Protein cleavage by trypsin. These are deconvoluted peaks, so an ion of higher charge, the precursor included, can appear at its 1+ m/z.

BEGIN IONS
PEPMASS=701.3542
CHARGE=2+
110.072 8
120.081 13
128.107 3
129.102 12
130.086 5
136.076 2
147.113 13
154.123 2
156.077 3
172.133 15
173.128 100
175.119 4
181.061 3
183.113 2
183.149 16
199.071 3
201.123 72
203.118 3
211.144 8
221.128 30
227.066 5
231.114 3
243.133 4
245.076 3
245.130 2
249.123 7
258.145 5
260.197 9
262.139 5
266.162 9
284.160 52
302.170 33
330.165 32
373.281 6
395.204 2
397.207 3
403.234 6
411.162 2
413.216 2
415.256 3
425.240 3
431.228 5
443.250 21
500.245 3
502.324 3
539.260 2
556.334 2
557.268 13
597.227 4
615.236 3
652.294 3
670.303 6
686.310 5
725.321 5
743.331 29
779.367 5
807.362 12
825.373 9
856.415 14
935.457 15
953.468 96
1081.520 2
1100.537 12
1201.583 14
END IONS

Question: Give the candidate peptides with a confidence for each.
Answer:
  TVTFPLGEGSEHK 0.99

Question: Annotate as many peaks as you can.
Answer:
147.11 y1
413.22 y3
500.25 y4
557.27 y5
686.31 y6
743.33 y7
856.42 y8
953.47 y9
1100.54 y10
1201.58 y11
201.12 b2
302.17 b3
129.10 y1-H2O
130.09 y1-NH3
266.16 y2-H2O
395.20 y3-H2O
539.26 y5-H2O
725.32 y7-H2O
935.46 y9-H2O
183.11 b2-H2O
284.16 b3-H2O
431.23 b4-H2O
173.13 a2
183.15 internal-PL-CO
211.14 internal-PL
221.13 internal-TF-CO
231.11 internal-TF-H2O
245.13 internal-FP
249.12 internal-TF
397.21 internal-PLGE
411.16 internal-GSEH
110.07 imm H
120.08 imm F

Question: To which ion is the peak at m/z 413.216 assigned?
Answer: That's y3 at m/z 413.216, in other words the last 3 residues (EHK), charge 1+.